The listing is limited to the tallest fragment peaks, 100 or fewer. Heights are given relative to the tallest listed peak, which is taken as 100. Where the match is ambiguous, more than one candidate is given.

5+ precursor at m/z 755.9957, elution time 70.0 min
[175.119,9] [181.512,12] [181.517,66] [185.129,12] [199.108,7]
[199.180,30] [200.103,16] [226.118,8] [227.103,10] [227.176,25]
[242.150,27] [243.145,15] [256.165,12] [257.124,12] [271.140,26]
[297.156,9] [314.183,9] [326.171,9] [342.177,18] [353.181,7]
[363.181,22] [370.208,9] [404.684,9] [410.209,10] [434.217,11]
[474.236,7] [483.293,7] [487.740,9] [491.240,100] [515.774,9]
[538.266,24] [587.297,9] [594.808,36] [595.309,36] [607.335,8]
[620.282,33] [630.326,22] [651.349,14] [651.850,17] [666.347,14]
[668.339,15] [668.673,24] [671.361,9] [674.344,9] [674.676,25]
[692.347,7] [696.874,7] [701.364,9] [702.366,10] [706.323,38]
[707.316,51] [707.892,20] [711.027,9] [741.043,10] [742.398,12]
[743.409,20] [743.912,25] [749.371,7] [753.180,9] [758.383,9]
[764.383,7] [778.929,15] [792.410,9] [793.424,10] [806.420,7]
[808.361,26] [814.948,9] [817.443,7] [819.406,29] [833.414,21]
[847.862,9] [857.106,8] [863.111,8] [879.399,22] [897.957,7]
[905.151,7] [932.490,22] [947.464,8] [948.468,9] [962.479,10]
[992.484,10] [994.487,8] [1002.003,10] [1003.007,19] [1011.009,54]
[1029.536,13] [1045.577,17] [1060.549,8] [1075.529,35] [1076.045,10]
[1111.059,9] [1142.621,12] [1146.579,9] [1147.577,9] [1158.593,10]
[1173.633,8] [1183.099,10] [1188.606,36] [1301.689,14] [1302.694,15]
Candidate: LLPTYC[Carbamidomethyl]ALLQQLAAAGAPEVQLHEPVLATSEGAGMR 99%
Modified residues: carbamidomethylation on C6; Theoretical neutral mass: 3774.9437 Da; Intensity explained: 49%; Bond coverage: 20 of 35; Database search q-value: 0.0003; Protein: 5-methyltetrahydropteroyltriglutamate--homocysteine S-methyltransferase (CHLRE_03g180750v5, A8JH37); Position in protein: 187-222; Precursor neutral mass: 3774.942 Da; Order taken from the database: P3-A7, L12-A13, A14-A17, V20-E24, P25-V26, G34-M35
Annotated peaks: 175.119 [y1]; 363.181 [y3]; 434.217 [y4]; 491.240 [y5]; 620.282 [y6]; 707.316 [y7]; 808.361 [y8]; 404.684 [y8²⁺]; 879.399 [y9]; 992.484 [y10]; 1188.606 [y12]; 594.808 [y12²⁺]; 897.957 [y17²⁺]; 962.479 [y18²⁺]; 1011.009 [y19²⁺]; 674.344 [y19³⁺]; 764.383 [y23³⁺]; 227.176 [b2]; 819.406 [b7]; 932.490 [b8]; 1045.577 [b9]; 1173.633 [b10]; 1301.689 [b11]; 487.740 [y10-H2O²⁺]; 1002.003 [y19-H2O²⁺]; 199.180 [a2]; 200.103 [int AAG]; 226.118 [int GAP]; 256.165 [int LAA]; 271.140 [int AAAG]; 297.156 [int AGAP]; 326.171 [int PEV]; 370.208 [int LQQ]; 483.293 [int LLQQ]; 706.323 [int PTYC[Carbamidomethyl]AL]; 595.309 [y12²⁺+i]; 1302.694 [b11+i]

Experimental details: Biological source: Chlamydomonas reinhardtii. Sample details: strain: CC-4422 (dhc1b-3, mt+); genotype: dhc1b-3 temperature-sensitive dynein-2 heavy chain mutant; material: cilia; treatment: 34 °C for 10 hours, in situ DSSO cross-linking; medium: Tris-acetate-phosphate (TAP); extract: DSSO cross-linked peptides, size exclusion chromatography fraction; fraction: SEC B2. Protease: trypsin. Acquisition instrument: Orbitrap Eclipse.